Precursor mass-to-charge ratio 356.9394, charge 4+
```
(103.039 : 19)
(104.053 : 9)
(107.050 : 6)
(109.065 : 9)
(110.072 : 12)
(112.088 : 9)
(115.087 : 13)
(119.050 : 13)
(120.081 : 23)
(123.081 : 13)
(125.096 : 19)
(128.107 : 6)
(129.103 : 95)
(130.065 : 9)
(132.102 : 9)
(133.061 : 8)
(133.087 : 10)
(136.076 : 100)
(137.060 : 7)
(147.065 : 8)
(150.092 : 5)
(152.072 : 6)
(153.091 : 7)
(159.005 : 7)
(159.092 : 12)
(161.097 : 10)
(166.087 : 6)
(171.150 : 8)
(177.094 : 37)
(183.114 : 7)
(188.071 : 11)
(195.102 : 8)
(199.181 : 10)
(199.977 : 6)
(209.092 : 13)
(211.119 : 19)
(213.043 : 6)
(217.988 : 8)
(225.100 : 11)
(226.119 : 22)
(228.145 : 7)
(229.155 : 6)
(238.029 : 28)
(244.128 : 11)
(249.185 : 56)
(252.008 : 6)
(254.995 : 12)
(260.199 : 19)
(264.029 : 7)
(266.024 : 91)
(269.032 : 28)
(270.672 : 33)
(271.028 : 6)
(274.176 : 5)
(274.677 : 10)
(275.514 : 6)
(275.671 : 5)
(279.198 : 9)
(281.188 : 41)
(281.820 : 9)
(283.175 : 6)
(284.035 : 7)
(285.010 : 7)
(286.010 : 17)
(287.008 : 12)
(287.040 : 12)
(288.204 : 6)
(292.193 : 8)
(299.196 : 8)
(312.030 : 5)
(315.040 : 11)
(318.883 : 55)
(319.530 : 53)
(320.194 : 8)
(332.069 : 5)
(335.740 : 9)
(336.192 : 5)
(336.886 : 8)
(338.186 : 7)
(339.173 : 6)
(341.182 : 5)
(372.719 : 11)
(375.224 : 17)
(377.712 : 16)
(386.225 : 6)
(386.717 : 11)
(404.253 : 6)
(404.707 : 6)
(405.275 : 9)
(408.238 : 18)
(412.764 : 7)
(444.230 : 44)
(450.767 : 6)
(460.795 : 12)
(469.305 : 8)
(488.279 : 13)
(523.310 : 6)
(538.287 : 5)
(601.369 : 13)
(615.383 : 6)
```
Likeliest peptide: ARVGRMTDYDKL
Posterior probability: 99%
Mods: none
Bonds covered: 8 of 11
Protein match: DNA-directed RNA polymerase subunit alpha (rpoA, A0A0K2G9L2)
Taxon: Nitrospira moscoviensis
Observed mass: 1423.728 Da
Labelled peaks:
imm M	104.053
imm R-NH3	112.088
y1	132.102
imm Y	136.076
b2-NH3	211.119
b2	228.145
y2	260.199
b5++	270.672
b6++	336.192
y3	375.224
b7-H2O++	377.712
b7++	386.717
b8++	444.230
b5-NH3	523.310
y4	538.287

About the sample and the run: The biological source of the sample is Nitrospira moscoviensis. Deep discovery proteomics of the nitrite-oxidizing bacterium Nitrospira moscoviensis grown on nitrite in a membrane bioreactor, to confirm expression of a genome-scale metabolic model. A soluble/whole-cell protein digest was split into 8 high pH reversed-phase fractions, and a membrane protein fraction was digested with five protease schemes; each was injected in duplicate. Experimental condition: strain: M-1; genome: NZ_CP011801.1; material: cells; medium: NOB mineral salts medium with nitrite; setting: membrane bioreactor, steady state; extract: membrane protein fraction (DDM solubilised). The digestion used chymotrypsin. Mass spectrometer: Q Exactive.